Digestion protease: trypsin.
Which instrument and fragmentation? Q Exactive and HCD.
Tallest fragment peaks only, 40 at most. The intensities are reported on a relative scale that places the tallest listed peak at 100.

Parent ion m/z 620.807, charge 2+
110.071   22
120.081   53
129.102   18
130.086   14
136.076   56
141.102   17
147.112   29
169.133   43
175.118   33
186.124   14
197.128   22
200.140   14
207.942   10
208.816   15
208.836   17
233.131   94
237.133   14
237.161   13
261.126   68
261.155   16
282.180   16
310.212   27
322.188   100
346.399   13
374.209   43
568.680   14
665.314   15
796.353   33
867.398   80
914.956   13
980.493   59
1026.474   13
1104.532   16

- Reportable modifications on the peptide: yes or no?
  Yes. To be listed: oxidation on M1.

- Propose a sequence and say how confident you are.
  * M[Oxidation]LLAMVEDFR, probability 99%

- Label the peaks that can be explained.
  120.08 is imm(F), 175.12 is y1, 197.13 is b2-CH4SO, 233.13 is a2, 261.13 is b2, 310.21 is b3-CH4SO, 322.19 is y2, 374.21 is b3, 665.31 is y5, 796.35 is y6, 867.40 is y7, 980.49 is y8

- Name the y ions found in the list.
  y1, y2, y5, y6, y7 and y8.

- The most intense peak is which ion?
  m/z 322.188 = y2; the last 2 residues (FR), charge 1+.

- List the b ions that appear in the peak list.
  b2 and b3.